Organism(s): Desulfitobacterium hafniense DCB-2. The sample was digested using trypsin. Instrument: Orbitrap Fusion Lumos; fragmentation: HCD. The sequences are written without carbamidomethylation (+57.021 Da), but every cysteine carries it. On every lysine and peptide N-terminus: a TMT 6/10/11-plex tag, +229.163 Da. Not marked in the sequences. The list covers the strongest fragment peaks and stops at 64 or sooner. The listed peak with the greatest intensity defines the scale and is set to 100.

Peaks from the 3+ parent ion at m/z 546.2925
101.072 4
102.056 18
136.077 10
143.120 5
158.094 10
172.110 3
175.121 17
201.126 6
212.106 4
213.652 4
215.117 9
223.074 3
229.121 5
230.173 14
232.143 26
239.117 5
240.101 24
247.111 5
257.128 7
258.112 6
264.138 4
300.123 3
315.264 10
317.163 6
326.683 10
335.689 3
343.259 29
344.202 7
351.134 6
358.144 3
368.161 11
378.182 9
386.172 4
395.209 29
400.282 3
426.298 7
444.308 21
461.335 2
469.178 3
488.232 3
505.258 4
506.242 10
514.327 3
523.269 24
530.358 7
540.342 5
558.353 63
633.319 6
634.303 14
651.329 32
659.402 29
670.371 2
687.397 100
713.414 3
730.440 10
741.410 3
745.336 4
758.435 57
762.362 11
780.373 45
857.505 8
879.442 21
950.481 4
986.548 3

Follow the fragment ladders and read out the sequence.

The precursor, m/z 546.2925 with charge state 3+, has neutral mass 1635.856 Da.

The y ladder begins at 19.018 (water plus a proton) and is read from the C-terminus:
y1 175.121: +156.103 = R
y2 232.143: +57.022 = G
y3 395.209: +163.066 = Y
y4 523.269: +128.060 = Q
y5 651.329: +128.060 = Q
y6 780.373: +129.044 = E
y7 879.442: +99.069 = V
y8 950.481: +71.039 = A
From the last y ion up to MH+: 686.38 = a gap, left open

The b series goes from the N-terminus, and its starting value is a proton (1.007):
b1 343.259: +342.252 = L/I with the terminal +229.16
b2 444.308: +101.049 = T
b3 558.353: +114.045 = N
b4 687.397: +129.044 = E
b5 758.435: +71.038 = A
b6 857.505: +99.070 = V
b7 986.548: +129.043 = E

Peptide: ITNEAVEQQYGR | calculated mass: 1635.842 Da. Caveat: nothing in these steps tells L from I.

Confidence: 99%
Peak labels: Q immonium at 101.072, E immonium at 102.056, Y immonium at 136.077, y1-NH3 at 158.094, y1 at 175.121, internal VE-CO at 201.126, y2-NH3 at 215.117, internal VE at 229.121, tag ion at 230.173, y2 at 232.143, internal EQ-H2O at 240.101, internal QQ at 257.128, internal EQ at 258.112, a1 at 315.264, b1 at 343.259, internal EQQ-H2O at 368.161, y3-NH3 at 378.182, internal EQQ at 386.172, y3 at 395.209, b2-H2O at 426.298, b2 at 444.308, y4-H2O at 505.258, y4-NH3 at 506.242, y4 at 523.269, a3 at 530.358, b3-H2O at 540.342, b3 at 558.353, y5-NH3 at 634.303, y5 at 651.329, a4 at 659.402, b4-NH3 at 670.371, b4 at 687.397, a5 at 730.440, b5-NH3 at 741.410, b5 at 758.435, y6-H2O at 762.362, y6 at 780.373, b6 at 857.505, y7 at 879.442, y8 at 950.481, b7 at 986.548